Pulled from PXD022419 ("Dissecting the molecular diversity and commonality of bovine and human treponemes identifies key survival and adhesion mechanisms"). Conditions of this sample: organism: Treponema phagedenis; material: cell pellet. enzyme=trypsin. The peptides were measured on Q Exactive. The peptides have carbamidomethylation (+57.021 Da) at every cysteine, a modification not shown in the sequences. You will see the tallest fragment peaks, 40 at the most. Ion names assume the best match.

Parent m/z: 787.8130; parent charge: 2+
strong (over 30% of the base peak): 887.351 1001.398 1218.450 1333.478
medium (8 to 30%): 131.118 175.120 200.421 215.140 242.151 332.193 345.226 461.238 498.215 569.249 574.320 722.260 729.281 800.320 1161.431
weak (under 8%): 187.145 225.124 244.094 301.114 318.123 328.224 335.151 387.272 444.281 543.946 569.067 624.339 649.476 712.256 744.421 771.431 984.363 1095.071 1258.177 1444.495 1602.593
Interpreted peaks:
175.12: y1 +R
335.15: y2 +C
498.22: y3 +Y
569.25: y4 +A
729.28: y5 +C
800.32: y6 +A
887.35: y7 +S
1001.40: y8 +N
1161.43: y9 +C
1218.45: y10 +G
1333.48: y11 +D
242.15: b2 +IQ
318.12: y2-17
712.26: y5-17
984.36: y8-17
722.26: y12-18^2
225.12: b2-17
244.09: internal QD
301.11: internal QDG
Likeliest peptide: IQDGCNSACAYCR (99%)
Mods: only the fixed ones | Molecular formula: C60H95N21O23S3 | Monoisotopic mass: 1573.6072 Da | Error: +2.7 ppm | Matched intensity: 74% | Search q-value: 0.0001 | Protein: Threonylcarbamoyladenosine tRNA methylthiotransferase MtaB (mtaB, A0A0B7GZC5) | Protein positions: 176-188 | Stretches of unproven order: I1-Q2